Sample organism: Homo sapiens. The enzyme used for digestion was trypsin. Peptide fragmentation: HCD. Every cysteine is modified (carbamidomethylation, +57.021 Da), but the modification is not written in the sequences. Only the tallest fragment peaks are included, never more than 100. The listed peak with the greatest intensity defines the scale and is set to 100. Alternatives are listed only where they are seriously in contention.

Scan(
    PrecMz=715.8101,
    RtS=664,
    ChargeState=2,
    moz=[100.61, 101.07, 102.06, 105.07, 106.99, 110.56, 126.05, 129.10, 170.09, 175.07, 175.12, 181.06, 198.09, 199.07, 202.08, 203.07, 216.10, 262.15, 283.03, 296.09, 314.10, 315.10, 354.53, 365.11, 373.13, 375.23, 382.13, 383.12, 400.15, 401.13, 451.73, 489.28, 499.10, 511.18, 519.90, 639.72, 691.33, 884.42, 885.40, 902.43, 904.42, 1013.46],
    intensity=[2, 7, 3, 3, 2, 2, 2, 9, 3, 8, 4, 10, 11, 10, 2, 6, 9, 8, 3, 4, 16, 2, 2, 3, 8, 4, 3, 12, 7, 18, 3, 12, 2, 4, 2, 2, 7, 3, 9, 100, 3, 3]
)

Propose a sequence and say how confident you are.
(pyro)-QSDSQPNSDNLSR
Confidence: 99%

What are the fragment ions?
101.07 -> immonium Q, 175.07 -> int SD-CO, 175.12 -> y_1, 181.06 -> b_2-H2O, 198.09 -> int SQ-H2O, 199.07 -> b_2, 202.08 -> int NS, 203.07 -> int SD, 216.10 -> int SQ, 262.15 -> y_2, 296.09 -> b_3-H2O, 314.10 -> b_3, 373.13 -> a_4, 375.23 -> y_3, 383.12 -> b_4-H2O, 401.13 -> b_4, 451.73 -> y_8++, 489.28 -> y_4, 511.18 -> b_5-H2O, 691.33 -> y_6, 884.42 -> y_8-H2O, 885.40 -> y_8-NH3, 902.43 -> y_8, 1013.46 -> y_9-NH3